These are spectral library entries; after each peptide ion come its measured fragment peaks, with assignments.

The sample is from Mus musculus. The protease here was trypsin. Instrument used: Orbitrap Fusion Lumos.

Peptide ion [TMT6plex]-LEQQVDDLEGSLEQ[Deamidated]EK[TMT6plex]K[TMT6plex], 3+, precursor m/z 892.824
- 102.055; 5 = imm E
- 110.071; 11
- 120.081; 10
- 138.055; 5
- 173.149; 6
- 175.119; 6
- 176.160; 6
- 178.324; 32
- 188.160; 5
- 204.087; 5
- 230.170; 100 = tag ion
- 240.098; 7
- 248.181; 8
- 315.259; 12 = a1
- 343.255; 24 = b1
- 367.270; 14 = y2(2+)
- 376.276; 36 = y1
- 431.792; 8 = y3(2+)
- 444.302; 5 = a2
- 472.297; 29 = b2
- 496.314; 14 = y4(2+)
- 560.835; 5 = y5(2+)
- 572.360; 5 = a3
- 600.356; 18 = b3
- 617.375; 10 = y6(2+)
- 660.894; 6 = y7(2+)
- 689.404; 19 = y8(2+)
- 690.900; 4
- 700.421; 6 = a4
- 710.875; 6
- 728.414; 24 = b4
- 733.534; 11 = y2
- 754.426; 5
- 767.416; 6
- 810.467; 16 = y10(2+)
- 827.482; 12 = b5
- 839.499; 5
- 862.576; 7 = y3
- 867.983; 13 = y11(2+)
- 868.481; 17 = y11(2+) 13C
- 881.149; 4
- 886.821; 8 = p-H2O(3+)
- 887.153; 48 = p-NH3(3+)
- 925.493; 11 = y12(2+)
- 942.509; 21 = b6
- 945.558; 5
- 973.503; 16
- 975.529; 11
- 991.621; 8 = y4
- 1030.550; 6 = y14-NH3(2+)
- 1039.557; 8
- 1057.536; 36 = b7
- 1094.577; 6 = y15-NH3(2+)
- 1103.588; 8
- 1120.662; 10 = y5
- 1151.600; 9
- 1167.605; 6 = y16(2+)
- 1168.109; 9 = y16(2+) 13C
- 1171.618; 5
- 1224.651; 11
- 1251.160; 7
- 1260.170; 27
- 1300.667; 6
- 1377.800; 9 = y8
Match probability: 99%

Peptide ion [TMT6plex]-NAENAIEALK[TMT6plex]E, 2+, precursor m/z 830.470
- 101.071; 7
- 102.055; 9 = imm E
- 110.071; 11
- 120.081; 10
- 175.119; 11
- 178.328; 9
- 188.159; 8
- 199.107; 11
- 213.087; 9
- 227.066; 14
- 227.102; 11
- 230.170; 100 = tag ion
- 231.097; 8
- 241.082; 18
- 248.181; 14
- 258.108; 8
- 259.092; 12
- 266.150; 12
- 270.108; 10
- 273.212; 9
- 344.213; 22 = b1
- 356.109; 14
- 376.276; 45
- 384.151; 8
- 415.250; 12 = b2
- 420.193; 7
- 473.329; 7
- 475.344; 10
- 505.318; 14 = y2
- 544.293; 19 = b3
- 556.366; 7
- 568.188; 7
- 569.191; 10
- 584.360; 26
- 589.387; 10
- 618.403; 8 = y3
- 658.335; 16 = b4
- 659.392; 7
- 689.439; 17 = y4
- 717.924; 7
- 727.941; 8
- 729.373; 18 = b5
- 743.446; 8
- 757.444; 38
- 766.450; 19
- 793.477; 14
- 818.483; 15 = y5
- 821.966; 12
- 822.458; 31
- 842.457; 15 = b6
- 916.817; 8
- 971.497; 13 = b7
- 972.501; 18
- 987.474; 7
- 1042.534; 11 = b8
- 1043.537; 21
- 1117.648; 15
- 1156.623; 11
- 1246.692; 9
- 1317.727; 10
- 1431.771; 7
- 1502.808; 12
- 1503.805; 18
- 1505.812; 16
Match probability: 99%

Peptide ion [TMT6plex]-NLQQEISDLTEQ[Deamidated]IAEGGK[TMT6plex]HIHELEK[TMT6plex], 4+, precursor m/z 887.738
- 102.055; 8 = imm E
- 178.326; 8
- 230.170; 37 = tag ion
- 231.097; 10 = internal-TE
- 258.108; 11 = internal-QE
- 259.092; 9 = internal-EQ[Deamidated]
- 293.181; 9
- 316.150; 8 = internal-ISD
- 344.213; 16 = b1
- 357.211; 13
- 360.140; 12 = internal-TEQ[Deamidated]
- 376.276; 30 = y1
- 399.187; 13
- 421.732; 27
- 442.755; 20 = y5(2+)
- 457.297; 30 = b2
- 478.274; 21
- 505.318; 21 = y2
- 521.790; 8
- 585.356; 61 = b3
- 602.681; 9 = y12(3+)
- 618.402; 41 = y3
- 640.375; 8 = y13(3+)
- 677.364; 8
- 677.863; 11
- 683.724; 9
- 686.370; 12
- 713.414; 39 = b4
- 726.738; 8
- 747.445; 39 = y4
- 760.421; 13
- 774.966; 9 = y9(2+)
- 775.469; 12 = y9(2+) 13C
- 803.477; 44 = y10(2+)
- 842.456; 94 = b5
- 859.495; 8
- 867.998; 33 = y11(2+)
- 868.500; 44 = y11(2+) 13C
- 883.485; 8 = p-NH3(4+)
- 883.732; 16 = p-NH3(4+) 13C
- 884.503; 60 = y5
- 903.517; 82 = y12(2+)
- 904.018; 100 = y12(2+) 13C
- 955.541; 42 = b6
- 960.059; 38 = y13(2+)
- 960.560; 51 = y13(2+) 13C
- 997.587; 14 = y6
- 1015.573; 8 = y14-H2O(2+)
- 1016.077; 12 = y14-H2O(2+) 13C
- 1024.580; 34 = y14(2+)
- 1042.572; 14 = b7
- 1080.598; 10 = y15-NH3(2+)
- 1089.102; 24 = y15(2+)
- 1089.602; 41 = y15(2+) 13C
- 1131.607; 13
- 1134.646; 9 = y7
- 1139.625; 25 = y16(2+)
- 1140.126; 49 = y16(2+) 13C
- 1157.599; 46 = b8
- 1158.597; 47 = b8 13C
- 1196.669; 10
- 1270.683; 12 = b9
- 1271.680; 12 = b9 13C
- 1297.698; 19
Match probability: 90%
Lower-ranked matches: [TMT6plex]-NLQQEISDLTEQIAEGGK[TMT6plex]HIHELEK[TMT6plex] as its M+1 isotope (5%)